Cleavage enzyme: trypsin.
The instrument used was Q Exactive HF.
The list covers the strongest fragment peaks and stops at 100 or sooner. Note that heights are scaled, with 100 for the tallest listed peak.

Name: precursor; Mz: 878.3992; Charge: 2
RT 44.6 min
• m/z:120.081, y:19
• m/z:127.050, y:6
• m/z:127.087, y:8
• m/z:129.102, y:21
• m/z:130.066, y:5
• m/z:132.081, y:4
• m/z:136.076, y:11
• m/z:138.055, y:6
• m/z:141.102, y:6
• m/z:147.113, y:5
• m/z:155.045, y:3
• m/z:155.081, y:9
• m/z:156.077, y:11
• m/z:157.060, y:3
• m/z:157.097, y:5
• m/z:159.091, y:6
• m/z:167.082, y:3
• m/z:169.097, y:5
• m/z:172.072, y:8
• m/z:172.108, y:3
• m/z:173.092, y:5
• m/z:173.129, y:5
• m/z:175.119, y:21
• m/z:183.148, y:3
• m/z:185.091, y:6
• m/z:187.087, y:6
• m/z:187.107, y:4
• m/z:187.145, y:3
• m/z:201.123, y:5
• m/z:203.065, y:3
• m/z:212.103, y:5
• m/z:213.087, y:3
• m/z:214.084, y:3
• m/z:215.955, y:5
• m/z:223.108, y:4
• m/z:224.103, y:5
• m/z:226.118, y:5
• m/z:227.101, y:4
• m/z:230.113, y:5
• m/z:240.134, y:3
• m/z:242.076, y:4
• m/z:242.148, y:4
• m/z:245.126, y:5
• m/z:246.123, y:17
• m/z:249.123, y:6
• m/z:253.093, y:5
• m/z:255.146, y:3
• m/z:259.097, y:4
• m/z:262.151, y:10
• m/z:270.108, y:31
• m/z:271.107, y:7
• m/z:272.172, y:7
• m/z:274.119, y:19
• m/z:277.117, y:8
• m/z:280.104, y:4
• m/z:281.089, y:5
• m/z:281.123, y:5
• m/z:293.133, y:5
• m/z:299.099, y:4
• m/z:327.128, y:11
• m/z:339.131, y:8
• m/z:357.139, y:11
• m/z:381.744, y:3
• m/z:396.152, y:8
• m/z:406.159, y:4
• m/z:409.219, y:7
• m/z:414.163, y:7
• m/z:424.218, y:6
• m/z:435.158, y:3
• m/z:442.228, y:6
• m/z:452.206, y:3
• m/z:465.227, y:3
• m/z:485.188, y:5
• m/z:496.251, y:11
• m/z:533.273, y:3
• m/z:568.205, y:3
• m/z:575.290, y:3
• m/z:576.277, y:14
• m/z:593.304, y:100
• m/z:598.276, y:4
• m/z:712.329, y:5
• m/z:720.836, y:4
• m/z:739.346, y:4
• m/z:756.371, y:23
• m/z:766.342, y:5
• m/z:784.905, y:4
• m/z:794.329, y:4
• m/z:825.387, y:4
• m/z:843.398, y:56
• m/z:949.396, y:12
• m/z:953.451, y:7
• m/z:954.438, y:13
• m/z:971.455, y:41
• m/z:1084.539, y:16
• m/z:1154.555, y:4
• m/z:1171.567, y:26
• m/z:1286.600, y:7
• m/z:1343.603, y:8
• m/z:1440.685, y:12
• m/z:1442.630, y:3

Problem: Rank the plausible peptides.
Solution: GNSGPGDSLQSYPSFSR (99%)

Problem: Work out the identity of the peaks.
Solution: [(120.081, "imm F"), (127.087, "int GP-CO"), (136.076, "imm Y"), (155.045, "b2-NH3"), (155.081, "int GP"), (157.097, "int PS-CO"), (167.082, "int PS-H2O"), (172.072, "b2"), (173.129, "int SL-CO"), (175.119, "y1"), (185.091, "int PS"), (201.123, "int SL"), (203.065, "int DS"), (212.103, "int GPG"), (242.076, "b3-NH3"), (242.148, "int LQ"), (245.126, "y2-NH3"), (262.151, "y2"), (270.108, "int PGD"), (299.099, "b4-NH3"), (327.128, "int GPGD"), (357.139, "int PGDS"), (396.152, "b5-NH3"), (409.219, "y3"), (496.251, "y4"), (568.205, "b7-NH3"), (575.290, "y5-H2O"), (576.277, "y5-NH3"), (593.304, "y5"), (712.329, "y13-NH3++"), (720.836, "y13++"), (739.346, "y6-NH3"), (756.371, "y6"), (825.387, "y7-H2O"), (843.398, "y7"), (953.451, "y8-H2O"), (954.438, "y8-NH3"), (971.455, "y8"), (1084.539, "y9"), (1154.555, "y10-NH3"), (1171.567, "y10"), (1286.600, "y11"), (1440.685, "y13")]